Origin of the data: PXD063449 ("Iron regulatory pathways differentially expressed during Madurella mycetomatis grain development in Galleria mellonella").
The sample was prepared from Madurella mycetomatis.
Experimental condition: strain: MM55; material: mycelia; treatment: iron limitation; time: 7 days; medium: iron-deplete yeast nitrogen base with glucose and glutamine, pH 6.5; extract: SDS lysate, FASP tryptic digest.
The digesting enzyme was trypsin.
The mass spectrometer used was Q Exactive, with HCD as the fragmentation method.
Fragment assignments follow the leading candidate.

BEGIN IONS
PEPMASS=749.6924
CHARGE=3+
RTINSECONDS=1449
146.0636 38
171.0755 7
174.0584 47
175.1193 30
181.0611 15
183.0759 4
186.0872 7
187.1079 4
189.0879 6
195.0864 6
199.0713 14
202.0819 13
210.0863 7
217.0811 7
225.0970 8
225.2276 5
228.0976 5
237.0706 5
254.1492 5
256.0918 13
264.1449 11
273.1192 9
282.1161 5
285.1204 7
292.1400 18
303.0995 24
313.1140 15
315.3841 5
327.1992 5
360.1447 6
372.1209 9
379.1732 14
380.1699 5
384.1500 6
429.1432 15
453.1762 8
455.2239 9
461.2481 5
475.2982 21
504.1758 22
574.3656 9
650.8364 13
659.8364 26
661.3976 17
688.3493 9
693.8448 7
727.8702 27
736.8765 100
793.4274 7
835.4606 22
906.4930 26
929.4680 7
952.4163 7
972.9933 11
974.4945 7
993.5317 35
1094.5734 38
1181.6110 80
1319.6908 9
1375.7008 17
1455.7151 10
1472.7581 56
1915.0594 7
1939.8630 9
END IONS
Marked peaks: 175.1193 [y1], 475.2982 [y4], 574.3656 [y5], 661.3976 [y6], 835.4606 [y8], 906.4930 [y9], 993.5317 [y10], 1094.5734 [y11], 1181.6110 [y12], 659.8364 [y13++], 1375.7008 [y14], 688.3493 [y14++], 1472.7581 [y15], 736.8765 [y15++], 793.4274 [y16++], 929.4680 [y20++], 972.9933 [y21++], 174.0584 [b1], 303.0995 [b2], 504.1758 [b5], 650.8364 [y13-H2O++], 1455.7151 [y15-NH3], 727.8702 [y15-H2O++], 372.1209 [b3-H2O], 429.1432 [b4-H2O], 146.0636 [a1], 171.0755 [int ST-H2O], 186.0872 [int GGA], 187.1079 [int SV], 189.0879 [int ST], 195.0864 [int GH], 199.0713 [int ES-H2O], 202.0819 [int SGG], 217.0811 [int ES], 225.0970 [int HS], 273.1192 [int SGGA], 292.1400 [int PGH], 379.1732 [int PGHS]
Peptide matches:
1) [Acetyl]-MESGGASLPGHSTSASSSVATKR (99%)
Formula: C90H151N29O36S
Calculated mass: 2246.0597 Da
Bonds covered: 17 of 22
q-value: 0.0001
Protein match: Cytokinin riboside 5'-monophosphate phosphoribohydrolase LOG1 (MMYC01_201434, A0A175W4B7)
Residues: 1-23
Order not fixed by the main ion series: A6-S7, A20-K22